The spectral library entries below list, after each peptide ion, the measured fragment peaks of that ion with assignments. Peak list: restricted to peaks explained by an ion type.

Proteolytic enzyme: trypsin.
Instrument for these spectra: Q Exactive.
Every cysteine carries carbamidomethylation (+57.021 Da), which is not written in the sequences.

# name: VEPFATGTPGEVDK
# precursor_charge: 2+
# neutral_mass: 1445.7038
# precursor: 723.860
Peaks
120.081/0.252(imm F) 129.103/0.271(y1-H2O) 147.113/0.276(y1) 201.123/0.457(a2) 217.134/1.000(internal PF-CO)
229.119/0.256(b2) 245.128/0.902(internal PF) 262.140/0.072(y2) 284.125/0.086(internal PGE) 316.166/0.499(internal PFA)
361.208/0.111(y3) 383.192/0.067(internal PGEV) 498.220/0.097(internal PGEVD) 609.805/0.062(y12++) 644.326/0.781(y6)
802.395/0.376(y8) 903.443/0.506(y9) 956.466/0.060(y10-H2O) 974.479/0.623(y10) 1103.534/0.079(y11-H2O)
1121.545/0.217(y11) 1218.597/0.205(y12)
Assignment confidence: secure

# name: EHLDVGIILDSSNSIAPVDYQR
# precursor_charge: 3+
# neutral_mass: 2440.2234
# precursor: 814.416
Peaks
173.129/0.057(internal SI-CO) 175.119/0.133(y1) 199.180/0.054(internal II-CO) 201.123/0.052(internal SI) 202.082/0.095(internal SN)
227.175/0.049(internal II) 229.118/0.055(internal LD) 249.098/0.117(b2-H2O) 267.109/0.180(b2) 271.104/0.063(internal SSN-H2O)
289.114/0.059(internal SSN) 303.177/0.052(y2) 312.155/0.058(internal PVD) 342.202/0.086(internal ILD) 380.193/0.108(b3)
389.198/0.077(y6++) 466.241/0.348(y3) 477.209/0.110(b4-H2O) 495.219/0.083(b4) 576.278/0.058(b5-H2O)
581.267/0.187(y4) 594.288/0.137(b5) 633.299/0.083(b6-H2O) 651.310/0.180(b6) 680.336/0.086(y5)
736.399/0.074(a7) 746.383/0.098(b7-H2O) 764.394/0.415(b7) 777.389/1.000(y6) 848.426/0.852(y7)
859.469/0.053(b8-H2O) 877.478/0.299(b8) 961.511/0.219(y8) 990.561/0.096(b9) 1048.542/0.138(y9)
1105.588/0.063(b10) 1162.585/0.072(y10) 1462.714/0.043(b14-H2O)
Assignment confidence: secure

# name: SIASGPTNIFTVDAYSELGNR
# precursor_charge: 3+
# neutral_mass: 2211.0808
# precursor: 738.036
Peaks
155.082/0.039(internal GP) 173.129/1.000(a2) 175.119/0.118(y1) 201.123/0.447(b2) 215.103/0.049(internal VD)
216.099/0.041(internal TN) 217.083/0.043(internal SE) 244.166/0.241(a3) 249.124/0.046(internal FT) 272.161/0.050(b3)
313.151/0.044(internal PTN) 316.151/0.181(internal TVD) 346.183/0.229(y3) 459.267/0.158(y4) 588.310/0.142(y5)
675.341/0.379(y6) 838.406/0.336(y7) 841.441/0.043(b9) 909.442/0.197(y8) 1024.469/0.327(y9)
1123.538/0.047(y10) 1224.582/0.155(y11) 1371.651/0.119(y12)
Assignment confidence: secure